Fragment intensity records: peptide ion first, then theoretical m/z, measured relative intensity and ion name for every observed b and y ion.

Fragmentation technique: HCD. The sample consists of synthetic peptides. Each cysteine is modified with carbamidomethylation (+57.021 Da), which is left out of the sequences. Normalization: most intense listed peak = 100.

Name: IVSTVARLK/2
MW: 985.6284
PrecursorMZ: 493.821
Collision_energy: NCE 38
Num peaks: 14
147.113 6 y1
213.160 13 b2
260.197 2 y2
300.192 1 b3
344.229 1 y6²⁺
387.745 3 y7²⁺
416.298 2 y3
437.279 1 y8²⁺
487.335 10 y4
586.404 12 y5
687.451 13 y6
727.446 1 b7
774.483 100 y7
873.552 16 y8

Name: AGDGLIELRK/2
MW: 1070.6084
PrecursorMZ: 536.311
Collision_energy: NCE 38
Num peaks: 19
129.066 22 b2
147.113 4 y1
244.093 11 b3
301.114 19 b4
303.214 8 y2
329.716 7 y5²⁺
386.258 3 y6²⁺
414.198 8 b5
414.769 10 y7²⁺
416.298 39 y3
472.282 4 y8²⁺
500.793 5 y9²⁺
545.341 68 y4
656.325 1 b7
658.425 100 y5
771.509 15 y6
828.530 27 y7
943.557 12 y8
1000.579 9 y9

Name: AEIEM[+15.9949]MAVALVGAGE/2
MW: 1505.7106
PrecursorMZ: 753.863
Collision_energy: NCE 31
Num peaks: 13
148.060 47 y1
201.087 16 b2
205.082 100 y2
276.119 17 y3
314.171 10 b3
333.140 42 y4
432.209 28 y5
545.293 12 y6
721.290 15 b6
792.327 16 b7
891.395 13 b8
962.432 50 b9
1075.516 18 b10

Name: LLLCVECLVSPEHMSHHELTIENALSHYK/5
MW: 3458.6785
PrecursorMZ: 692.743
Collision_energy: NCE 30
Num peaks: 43
147.113 17 y1
227.175 100 b2
240.134 7 y6³⁺
310.176 22 y2
324.179 6 y5²⁺
340.259 11 b3
359.698 4 y6²⁺
416.719 6 y7²⁺
447.235 17 y3
481.241 5 y8²⁺
500.290 10 b4
534.267 45 y4
537.783 7 y9²⁺
588.306 5 y10²⁺
637.312 4 y16³⁺
644.848 4 y11²⁺
647.351 33 y5
682.999 6 y17³⁺
718.388 19 y6
728.401 12 b6
758.364 39 y19³⁺
762.367 5 b19³⁺
777.899 13 y13²⁺
787.374 60 y20³⁺
820.397 22 y21³⁺
832.431 23 y7
846.429 5 y14²⁺
858.092 6 y22³⁺
888.432 16 b7
889.945 7 y15²⁺
911.435 20 y23³⁺
954.450 20 y24³⁺
955.465 17 y16²⁺
961.474 23 y8
987.472 10 y25³⁺
1001.516 12 b8
1023.994 8 y17²⁺
1074.558 10 y9
1137.042 15 y19²⁺
1175.605 10 y10
1180.558 16 y20²⁺
1230.092 9 y21²⁺
1288.690 9 y11

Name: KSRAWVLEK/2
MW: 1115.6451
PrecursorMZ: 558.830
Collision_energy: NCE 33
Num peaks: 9
147.113 100 y1
276.155 18 y2
389.239 16 y3
421.256 11 b7²⁺
485.777 13 b8²⁺
728.420 36 b6
841.504 54 b7
970.547 53 b8
988.557 19 y8

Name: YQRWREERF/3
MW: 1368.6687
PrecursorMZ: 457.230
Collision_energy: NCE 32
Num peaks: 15
166.086 32 y1
224.619 4 b3²⁺
292.129 25 b2
322.187 37 y2
368.690 21 y5²⁺
395.709 41 b5²⁺
448.230 31 b3
451.230 98 y3
460.230 50 b6²⁺
461.730 100 y6²⁺
524.752 74 b7²⁺
539.781 15 y7²⁺
580.273 91 y4
603.810 31 y8²⁺
634.310 8 b4

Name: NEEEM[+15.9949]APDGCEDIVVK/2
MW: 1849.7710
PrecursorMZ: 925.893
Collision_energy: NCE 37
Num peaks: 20
147.113 44 y1
244.093 100 b2
246.181 47 y2
345.250 34 y3
373.135 66 b3
458.334 32 y4
502.178 38 b4
566.271 14 y10²⁺
573.361 16 y5
601.790 1 y11²⁺
649.213 8 b5
702.403 8 y6
720.250 4 b6
862.434 5 y7
919.455 38 y8
1034.482 15 y9
1131.535 83 y10
1202.572 22 y11
1349.608 3 y12
1478.650 1 y13

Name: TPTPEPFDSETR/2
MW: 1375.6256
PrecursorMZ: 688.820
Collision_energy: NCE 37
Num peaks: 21
175.119 12 y1
199.108 96 b2
276.167 36 y2
300.155 17 b3
377.672 1 y6²⁺
397.208 1 b4
405.209 3 y3
426.198 28 y7²⁺
490.720 1 y8²⁺
492.241 53 y4
526.251 2 b5
539.246 4 y9²⁺
589.770 2 y10²⁺
607.268 16 y5
638.296 1 y11²⁺
754.337 14 y6
851.389 100 y7
980.432 10 y8
1077.485 60 y9
1178.532 11 y10
1275.585 1 y11

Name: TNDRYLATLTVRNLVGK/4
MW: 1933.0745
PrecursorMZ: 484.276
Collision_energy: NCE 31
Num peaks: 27
147.113 61 y1
204.134 84 y2
216.098 11 b2
303.203 13 y3
325.648 7 b5²⁺
333.882 3 y9³⁺
382.190 8 b6²⁺
393.253 10 y7²⁺
417.709 4 b7²⁺
443.777 69 y8²⁺
487.226 15 b4
500.319 64 y9²⁺
530.330 5 y5
535.326 13 y14³⁺
550.843 99 y10²⁺
573.669 73 y15³⁺
586.362 100 y11²⁺
611.683 95 y16³⁺
642.904 10 y12²⁺
650.289 33 b5
686.431 12 y6
763.373 19 b6
785.499 9 y7
816.447 12 b14²⁺
834.410 17 b7
886.547 18 y8
935.458 5 b8

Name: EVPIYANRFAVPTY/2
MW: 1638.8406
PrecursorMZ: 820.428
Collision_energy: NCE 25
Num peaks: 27
182.081 1 y1
229.118 3 b2
283.129 5 y2
326.171 2 b3
380.182 100 y3
439.255 1 b4
479.250 7 y4
550.287 1 y5
581.306 2 b10²⁺
602.318 1 b5
630.840 1 b11²⁺
673.356 1 b6
679.367 1 b12²⁺
697.356 3 y6
706.372 25 y12²⁺
729.891 1 b13²⁺
755.906 1 y13²⁺
853.457 1 y7
943.500 1 b8
967.500 2 y8
1038.537 5 y9
1090.568 1 b9
1161.605 6 b10
1201.600 6 y10
1260.674 52 b11
1314.684 1 y11
1411.737 4 y12

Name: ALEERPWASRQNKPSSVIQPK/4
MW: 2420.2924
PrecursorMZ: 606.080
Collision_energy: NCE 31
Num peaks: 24
147.113 1 y1
185.128 3 b2
244.166 9 y2
372.224 1 y3
379.724 100 y7²⁺
428.250 5 y8²⁺
443.214 1 b4
485.308 2 y4
555.294 1 b14³⁺
584.304 1 b15³⁺
598.812 1 b10²⁺
599.315 1 b5
646.338 1 b17³⁺
671.409 2 y6
684.032 1 b18³⁺
703.383 3 y18³⁺
719.863 1 b12²⁺
726.719 1 b19³⁺
746.398 16 y19³⁺
758.441 6 y7
783.910 9 b13²⁺
784.092 3 y20³⁺
855.493 3 y8
1025.545 1 b18²⁺

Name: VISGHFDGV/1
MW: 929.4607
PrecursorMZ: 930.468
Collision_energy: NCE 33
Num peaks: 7
494.272 100 b5
574.262 40 y5
631.283 31 y6
641.341 42 b6
718.315 35 y7
756.367 44 b7
831.400 21 y8

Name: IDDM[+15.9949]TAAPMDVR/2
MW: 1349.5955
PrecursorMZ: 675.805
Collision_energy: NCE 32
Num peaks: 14
175.119 42 y1
229.118 29 b2
274.187 100 y2
344.145 58 b3
389.214 6 y3
491.181 3 b4
520.255 3 y4
617.308 70 y5
688.345 47 y6
759.382 38 y7
860.429 39 y8
1007.465 8 y9
1122.492 14 y10
1237.519 13 y11

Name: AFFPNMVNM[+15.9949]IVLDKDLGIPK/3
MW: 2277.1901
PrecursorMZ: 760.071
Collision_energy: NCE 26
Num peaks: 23
147.113 1 y1
219.113 52 b2
244.166 28 y2
366.181 17 b3
385.742 2 y7²⁺
414.271 1 y4
463.234 1 b4
499.798 2 y9²⁺
527.355 4 y5
577.277 1 b5
736.413 7 y13²⁺
770.477 1 y7
785.947 10 y14²⁺
851.468 8 y15²⁺
885.504 3 y8
908.489 11 y16²⁺
921.429 6 b8
957.015 100 y17²⁺
998.588 5 y9
1030.550 19 y18²⁺
1097.656 2 y10
1210.741 1 y11
1471.819 1 y13